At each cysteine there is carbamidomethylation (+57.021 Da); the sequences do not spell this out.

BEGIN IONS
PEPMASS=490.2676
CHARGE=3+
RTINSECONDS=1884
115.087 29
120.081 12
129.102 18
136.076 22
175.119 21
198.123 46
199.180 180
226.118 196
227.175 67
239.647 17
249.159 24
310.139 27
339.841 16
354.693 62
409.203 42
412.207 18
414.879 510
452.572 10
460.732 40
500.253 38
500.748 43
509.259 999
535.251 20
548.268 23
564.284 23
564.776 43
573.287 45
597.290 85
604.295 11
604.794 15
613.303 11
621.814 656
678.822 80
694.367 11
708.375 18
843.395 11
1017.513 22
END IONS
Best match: LLPQPPDTEFRR [0.99]
PTMs: none
Molecular formula: C66H105N19O19
Calculated mass: 1467.7834 Da
Intensity explained: 89%
Neutral mass: 1467.781 Da
Peaks accounted for:
| m/z | ion |
|---|---|
| 175.12 | y1 |
| 239.65 | y3^2 |
| 708.38 | y5 |
| 354.69 | y5^2 |
| 412.21 | y6^2 |
| 460.73 | y7^2 |
| 1017.51 | y8 |
| 509.26 | y8^2 |
| 573.29 | y9^2 |
| 621.81 | y10^2 |
| 414.88 | y10^3 |
| 452.57 | y11^3 |
| 227.18 | b2 |
| 500.25 | y8-H2O^2 |
| 500.75 | y8-NH3^2 |
| 564.28 | y9-H2O^2 |
| 564.78 | y9-NH3^2 |
| 613.30 | y10-NH3^2 |
| 199.18 | a2 |
| 198.12 | internal-PQ-CO |
| 226.12 | internal-PQ |
| 310.14 | internal-PPD |
| 535.25 | internal-PQPPD |
| 120.08 | F immonium |

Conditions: Recorded for this sample: run type: standard. Fragmentation mode: HCD. Source: synthetic peptides.